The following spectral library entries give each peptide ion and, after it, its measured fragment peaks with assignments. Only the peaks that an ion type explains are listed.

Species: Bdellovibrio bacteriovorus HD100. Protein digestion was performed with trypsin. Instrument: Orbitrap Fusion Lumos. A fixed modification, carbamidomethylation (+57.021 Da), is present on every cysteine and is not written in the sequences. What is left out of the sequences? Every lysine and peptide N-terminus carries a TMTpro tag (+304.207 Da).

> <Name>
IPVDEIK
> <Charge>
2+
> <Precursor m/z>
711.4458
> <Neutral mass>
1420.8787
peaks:
(305.2140,0.284) "cleaved tag"; (390.3035,0.498) "a1"; (418.2982,1.000) "b1"; (441.1974,0.103) "internal PVDE"; (451.3189,0.412) "y1"; (554.2811,0.047) "internal PVDEI"; (564.4035,0.138) "y2"; (614.4219,0.036) "b3"; (675.4342,0.037) "y3-H2O"; (693.4490,0.167) "y3"
(729.4503,0.092) "b4"; (808.4742,0.125) "y4"; (858.4916,0.075) "b5"; (907.5490,0.033) "y5"; (971.5685,0.044) "b6"; (986.5835,0.034) "y6-H2O"; (1004.5925,0.802) "y6"
$$$$
Reliability: 0.99